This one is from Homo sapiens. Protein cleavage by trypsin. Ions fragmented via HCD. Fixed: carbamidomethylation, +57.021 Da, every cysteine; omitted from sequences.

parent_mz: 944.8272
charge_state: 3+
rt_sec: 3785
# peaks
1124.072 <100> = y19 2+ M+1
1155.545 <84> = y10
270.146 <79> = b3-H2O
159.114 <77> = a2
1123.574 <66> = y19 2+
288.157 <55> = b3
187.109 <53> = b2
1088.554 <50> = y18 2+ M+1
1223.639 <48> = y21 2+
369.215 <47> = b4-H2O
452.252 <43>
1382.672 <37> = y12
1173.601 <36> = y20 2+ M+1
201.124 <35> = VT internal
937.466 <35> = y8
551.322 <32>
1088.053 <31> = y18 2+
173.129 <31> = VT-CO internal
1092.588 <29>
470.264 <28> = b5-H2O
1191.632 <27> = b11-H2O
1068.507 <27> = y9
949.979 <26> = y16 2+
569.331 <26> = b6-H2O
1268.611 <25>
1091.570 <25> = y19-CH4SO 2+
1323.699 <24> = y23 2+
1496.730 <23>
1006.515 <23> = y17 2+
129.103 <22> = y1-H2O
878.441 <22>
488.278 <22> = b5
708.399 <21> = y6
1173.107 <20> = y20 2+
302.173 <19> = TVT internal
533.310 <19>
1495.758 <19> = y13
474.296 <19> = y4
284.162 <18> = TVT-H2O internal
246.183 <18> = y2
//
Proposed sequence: SVTVTVAYLM[Oxidation]QKLNLSMNDAYDIVK
Match confidence: 99%
Modifications: oxidation on M10; Formula: C125H206N30O40S2; Precursor error: +5.2 ppm; Bonds covered: 16 of 24; Protein: Dual specificity protein phosphatase 6 (DUSP6, Q16828); Protein positions: 300-324; Taxon: Homo sapiens; Neutral mass: 2831.460 Da; Residues whose order the peaks leave open: S1-V2, M10-K12, N14-L15, N18-D19, A20-Y21, D22-I23, V24-K25